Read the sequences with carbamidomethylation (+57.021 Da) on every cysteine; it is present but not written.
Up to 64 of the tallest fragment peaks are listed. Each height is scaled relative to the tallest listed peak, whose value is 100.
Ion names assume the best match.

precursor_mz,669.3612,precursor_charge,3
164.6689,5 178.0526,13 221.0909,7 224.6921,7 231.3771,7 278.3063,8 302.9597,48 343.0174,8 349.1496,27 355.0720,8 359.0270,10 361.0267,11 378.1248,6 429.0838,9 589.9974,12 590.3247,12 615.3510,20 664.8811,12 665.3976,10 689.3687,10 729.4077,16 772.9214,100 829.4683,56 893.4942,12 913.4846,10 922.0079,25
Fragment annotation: y(13)++ = 772.9214 | y(14)++ = 829.4683 | b(3) = 349.1496 | y(16)++ = 922.0079 | y(10)++ = 615.3510 | y(12)++ = 729.4077 | y(11)++ = 664.8811 | y(15)++ = 893.4942 | y(16)-NH3++ = 913.4846 | y(5) = 689.3687 | b(2) = 221.0909
Likeliest peptide: YGQISEVVVVKDRETQR
Assignment confidence: high, 99%
Elemental formula: C86H144N26O29
Monoisotopic mass: 2005.0593 Da
Precursor mass error: +1.3 ppm
Share of listed intensity explained: 63%
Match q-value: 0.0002
Source protein: Cold-inducible RNA-binding protein (CIRBP, Q14011)
Position in protein: 29-45
Observed mass: 2005.062 Da
Residues whose order the peaks leave open: V8-D12, R13-R17

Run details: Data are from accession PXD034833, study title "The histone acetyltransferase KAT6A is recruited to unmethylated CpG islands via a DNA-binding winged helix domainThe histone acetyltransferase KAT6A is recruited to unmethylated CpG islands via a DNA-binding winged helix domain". The material is from Homo sapiens. Affinity purification–mass spectrometry to identify interaction partners of the histone acetyltransferase KAT6A. FLAG-HA-tagged wild-type KAT6A, a winged helix WH1 KQ-AA DNA-binding mutant and a FLAG-HA-GFP control were stably expressed in HEK293 cells and immunoprecipitated, in biological triplicates. Cleavage enzyme: trypsin. Which instrument and fragmentation? Q Exactive HF and HCD.